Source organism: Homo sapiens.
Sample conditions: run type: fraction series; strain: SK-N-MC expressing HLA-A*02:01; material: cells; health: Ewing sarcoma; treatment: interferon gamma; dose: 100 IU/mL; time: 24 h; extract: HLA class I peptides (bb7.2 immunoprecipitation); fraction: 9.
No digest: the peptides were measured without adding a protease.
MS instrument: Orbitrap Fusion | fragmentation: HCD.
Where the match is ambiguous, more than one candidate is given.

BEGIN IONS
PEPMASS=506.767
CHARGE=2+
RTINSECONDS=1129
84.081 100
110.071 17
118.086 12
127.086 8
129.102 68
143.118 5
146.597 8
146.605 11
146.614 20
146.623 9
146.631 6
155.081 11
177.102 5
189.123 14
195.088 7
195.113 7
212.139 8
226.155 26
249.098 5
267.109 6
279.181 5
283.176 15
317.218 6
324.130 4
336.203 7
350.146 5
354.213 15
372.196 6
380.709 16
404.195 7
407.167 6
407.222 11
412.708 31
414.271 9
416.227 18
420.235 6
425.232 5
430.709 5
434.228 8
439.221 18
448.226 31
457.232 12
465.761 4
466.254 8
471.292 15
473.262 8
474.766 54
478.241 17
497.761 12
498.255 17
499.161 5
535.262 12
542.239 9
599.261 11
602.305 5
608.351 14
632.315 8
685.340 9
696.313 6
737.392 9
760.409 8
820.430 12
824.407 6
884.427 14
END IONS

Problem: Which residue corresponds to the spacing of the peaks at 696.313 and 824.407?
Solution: Difference 128.094, in line with lysine (K) (residue mass 128.095).

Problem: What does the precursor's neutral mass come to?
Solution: The m/z less the proton mass (1.00728), all multiplied by 2, is 1011.519 Da.

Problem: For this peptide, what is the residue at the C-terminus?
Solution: Valine, symbol V.

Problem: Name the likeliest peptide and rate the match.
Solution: KM[Oxidation]EHGPKAV
Estimated probability: 0.99

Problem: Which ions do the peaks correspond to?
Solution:
84.08	imm K-NH3
110.07	imm H
118.09	y1
189.12	y2
212.14	b2-CH4SO
283.18	int(GPK)
317.22	y3
324.13	int(EHG)
354.21	int(GPKA)
404.20	b7-NH3^2
412.71	b7^2
414.27	y4
420.24	int(HGPK)
439.22	b8-H2O^2
448.23	b8^2
471.29	y5
474.77	parent-CH4SO^2
478.24	b4-CH4SO
497.76	parent-H2O^2
498.26	parent-NH3^2
535.26	b5-CH4SO
542.24	b4
599.26	b5
608.35	y6
632.32	b6-CH4SO
696.31	b6
737.39	y7
760.41	b7-CH4SO
820.43	y8-CH4SO
824.41	b7
884.43	y8

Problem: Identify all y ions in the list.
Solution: y1, y2, y3, y4, y5, y6, y7 and y8.

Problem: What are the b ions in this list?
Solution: b4, b5, b6, b7 and b8.

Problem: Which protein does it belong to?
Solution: Serum response factor-binding protein 1 (SRFBP1, Q8NEF9), residues 190 to 198.